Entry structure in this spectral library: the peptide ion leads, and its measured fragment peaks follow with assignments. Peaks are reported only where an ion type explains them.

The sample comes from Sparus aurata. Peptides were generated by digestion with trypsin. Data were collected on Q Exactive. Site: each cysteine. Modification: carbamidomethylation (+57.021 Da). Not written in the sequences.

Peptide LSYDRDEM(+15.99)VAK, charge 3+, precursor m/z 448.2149
102.055 106 E immonium
129.102 753 y1-H2O
130.086 459 y1-NH3
136.075 432 Y immonium
147.112 696 y1
173.128 423 a2
200.138 104 y2-H2O
201.122 290 b2
218.149 476 y2
490.227 91 y8²⁺
539.759 395 y9-CH4SO²⁺
571.758 312 y9²⁺
583.275 999 y10-CH4SO²⁺
615.274 815 y10²⁺
Chance of being right: 99%

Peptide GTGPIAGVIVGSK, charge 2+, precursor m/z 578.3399
84.081 206 K-NH3 immonium
86.097 999 L/I immonium
129.102 271 y1-H2O
130.086 120 y1-NH3
147.112 264 y1
198.086 68 b3-H2O
291.165 128 y3
390.232 112 y4
470.792 98 y10²⁺
659.405 349 y7
730.441 394 y8
843.525 80 y9
Chance of being right: 99%

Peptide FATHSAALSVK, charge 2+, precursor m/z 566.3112
84.081 639 K-NH3 immonium
86.096 999 L/I immonium
110.071 548 H immonium
120.080 520 F immonium
129.102 797 y1-H2O
130.085 463 y1-NH3
147.112 797 y1
159.075 96 internal-SA
173.127 151 internal-LS-CO
191.117 239 a2
201.122 259 internal-LS
219.111 235 b2
239.112 152 internal-TH
246.179 150 y2
333.211 149 y3
406.732 316 y8²⁺
448.251 142 y9-H2O²⁺
457.257 205 y9²⁺
492.774 116 y10²⁺
557.302 138 precursor-H2O²⁺
588.367 106 y6
675.399 382 y7
686.321 163 b7
812.458 119 y8
868.418 104 b9-H2O
Chance of being right: 99%

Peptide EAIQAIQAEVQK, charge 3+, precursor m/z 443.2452
101.071 999 Q immonium
102.055 324 a1
129.102 613 y1-H2O
130.086 271 y1-NH3
147.112 485 y1
173.092 197 a2
183.076 238 b2-H2O
200.102 276 internal-QA
201.086 455 b2
228.133 311 internal-VQ
242.149 444 internal-IQ
257.160 228 y2-H2O
258.144 491 y2-NH3
275.170 362 y2
296.159 357 b3-H2O
313.186 397 internal-AIQ
329.143 235 internal-QAE
374.238 368 y3
424.217 436 b4-H2O
495.254 464 b5-H2O
503.281 227 y4
513.265 399 b5
574.317 608 y5
685.348 540 y6-NH3
702.374 474 y6
Chance of being right: 99%